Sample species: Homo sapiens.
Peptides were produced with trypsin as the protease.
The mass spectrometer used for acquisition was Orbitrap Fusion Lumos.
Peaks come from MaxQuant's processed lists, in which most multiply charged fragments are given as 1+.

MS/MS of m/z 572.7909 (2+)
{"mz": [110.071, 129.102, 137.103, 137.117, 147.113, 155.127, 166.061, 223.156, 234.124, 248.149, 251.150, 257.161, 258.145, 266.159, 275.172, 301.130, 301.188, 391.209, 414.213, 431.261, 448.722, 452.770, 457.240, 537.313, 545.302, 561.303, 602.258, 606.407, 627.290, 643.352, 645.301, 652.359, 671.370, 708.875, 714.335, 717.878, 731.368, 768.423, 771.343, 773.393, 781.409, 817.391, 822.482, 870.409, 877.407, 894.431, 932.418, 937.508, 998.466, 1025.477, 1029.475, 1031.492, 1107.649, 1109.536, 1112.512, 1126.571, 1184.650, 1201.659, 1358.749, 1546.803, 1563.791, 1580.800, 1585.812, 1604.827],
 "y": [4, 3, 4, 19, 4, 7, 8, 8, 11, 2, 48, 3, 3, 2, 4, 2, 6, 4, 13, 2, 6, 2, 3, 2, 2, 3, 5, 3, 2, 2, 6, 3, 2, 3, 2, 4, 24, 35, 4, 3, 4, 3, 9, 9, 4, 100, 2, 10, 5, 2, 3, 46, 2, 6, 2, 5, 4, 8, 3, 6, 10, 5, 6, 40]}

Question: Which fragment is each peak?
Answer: y1 147.113, y2 275.172, y4 431.261, y5 545.302, y7 731.368, y8 894.431, y9 1031.492, b2 251.150, b3 414.213, b7 771.343, b8 870.409, b9 998.466, y1-18 129.102, y2-18 257.161, y2-17 258.145, y7-17 714.335, y8-17 877.407, a2 223.156, int HY 301.130, immonium H 110.071

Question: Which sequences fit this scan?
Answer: LHYGENGVQK (confidence 99%)

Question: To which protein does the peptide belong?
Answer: Semenogelin-1 (SEMG1, P04279), residues 298 to 307.

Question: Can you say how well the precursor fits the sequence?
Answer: Using the theoretical m/z of 572.7909, one obtains an error of 0.0 ppm.

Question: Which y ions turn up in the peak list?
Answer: y1, y2, y4, y5, y7, y8 and y9.